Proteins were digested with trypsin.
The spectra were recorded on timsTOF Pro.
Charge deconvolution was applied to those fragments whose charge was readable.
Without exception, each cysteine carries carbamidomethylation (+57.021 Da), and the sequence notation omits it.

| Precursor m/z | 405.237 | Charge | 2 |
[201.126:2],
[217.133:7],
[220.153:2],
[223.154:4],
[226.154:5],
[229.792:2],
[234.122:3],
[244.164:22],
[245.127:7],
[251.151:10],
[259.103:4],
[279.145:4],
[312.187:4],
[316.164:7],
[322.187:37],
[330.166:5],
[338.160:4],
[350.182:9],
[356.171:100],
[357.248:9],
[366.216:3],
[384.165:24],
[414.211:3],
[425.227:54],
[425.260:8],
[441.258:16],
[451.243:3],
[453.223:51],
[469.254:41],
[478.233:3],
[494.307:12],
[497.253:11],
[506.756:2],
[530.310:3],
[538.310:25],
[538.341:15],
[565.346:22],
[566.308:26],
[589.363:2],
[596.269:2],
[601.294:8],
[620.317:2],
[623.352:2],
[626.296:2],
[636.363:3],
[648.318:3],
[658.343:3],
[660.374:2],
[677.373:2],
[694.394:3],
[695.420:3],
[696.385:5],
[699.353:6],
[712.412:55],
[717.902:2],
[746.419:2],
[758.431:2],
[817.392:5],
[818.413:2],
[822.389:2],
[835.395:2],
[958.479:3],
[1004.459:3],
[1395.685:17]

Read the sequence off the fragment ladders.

Neutral mass 808.459 Da (precursor m/z 405.237, 2+).

Take water plus a proton (19.018) as the start and read the y series from the C-terminus:
y2 244.164: +225.146 = perhaps K + P (order unknown)
y3 357.248: +113.084 = L/I
y4 494.307: +137.059 = H
y5 565.346: +71.039 = A
y6 712.412: +147.066 = F
MH+ exceeds the last y ion by 97.05, corresponding to P

b series | from N-terminus | start H+ (1.007):
b2 245.127: +244.120 = perhaps F + P, or L/I + M (order unknown)
b3 316.164: +71.037 = A
b4 453.223: +137.059 = H
b5 566.308: +113.085 = L/I
End of the b ladder to MH+ - H2O: 225.15 = perhaps K + P (order unknown)

Putting the steps together: PFAHL[225.146 Da]. This is not a full sequence. L = Leu or Ile.

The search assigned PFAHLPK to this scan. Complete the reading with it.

Gap 225.146 -> PK (225.148)
Total: 808.460 Da calculated, 808.459 Da from the precursor.

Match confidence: secure
Peak assignments:
y2	244.164
y3	357.248
y4	494.307
y5	565.346
y6	712.412
b2	245.127
b3	316.164
b4	453.223
b5	566.308
y2-H2O	226.154
a2	217.133
a4	425.227
a5	538.310
internal AHL	322.187
internal FAH	356.171
internal FAHL	469.254